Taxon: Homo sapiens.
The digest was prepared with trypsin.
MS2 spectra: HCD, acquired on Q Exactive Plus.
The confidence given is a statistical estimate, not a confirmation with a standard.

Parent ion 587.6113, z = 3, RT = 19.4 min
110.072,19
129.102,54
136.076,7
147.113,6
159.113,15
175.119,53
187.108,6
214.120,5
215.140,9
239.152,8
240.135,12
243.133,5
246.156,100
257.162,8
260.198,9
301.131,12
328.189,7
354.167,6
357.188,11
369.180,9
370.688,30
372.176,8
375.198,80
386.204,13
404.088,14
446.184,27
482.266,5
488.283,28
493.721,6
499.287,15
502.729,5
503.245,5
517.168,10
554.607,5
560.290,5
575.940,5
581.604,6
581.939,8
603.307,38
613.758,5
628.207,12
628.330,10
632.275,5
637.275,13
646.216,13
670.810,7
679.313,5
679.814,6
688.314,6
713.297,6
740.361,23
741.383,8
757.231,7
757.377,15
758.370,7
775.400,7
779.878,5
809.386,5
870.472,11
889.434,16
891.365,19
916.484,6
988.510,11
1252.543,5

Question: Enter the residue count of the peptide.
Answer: Number of residues: 14.

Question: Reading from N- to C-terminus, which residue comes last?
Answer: Arginine, R.

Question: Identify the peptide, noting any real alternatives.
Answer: KQELEEIC[+47.9847]HDLEAR
Certainty: 90%
Runners-up: none close

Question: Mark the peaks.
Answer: 246.156 y2 | 375.198 y3 | 175.119 y1 | 603.307 y5 | 370.688 y6^2 | 488.283 y4 | 446.184 y7^2 | 740.361 y6 | 891.365 y7 | 110.072 H immonium | 499.287 b4 | 757.377 b6 | 404.088 internal C[+47.9847]HD | 386.204 b3 | 637.275 b10^2 | 240.135 b2-NH3 | 357.188 y3-H2O | 870.472 b7 | 517.168 internal IC[+47.9847]HD | 628.330 b5 | 215.140 internal EL-CO | 369.180 b3-NH3 | 372.176 internal ELE | 257.162 b2 | 239.152 b2-H2O | 581.939 prec-NH3^3 | 679.814 y11-H2O^2 13C | 493.721 y8-H2O^2 | 581.604 prec-H2O^3 | 688.314 y11^2 | 354.167 internal ELE-H2O | 243.133 internal EL | 679.313 y11-H2O^2 | 502.729 y8^2 | 482.266 b4-NH3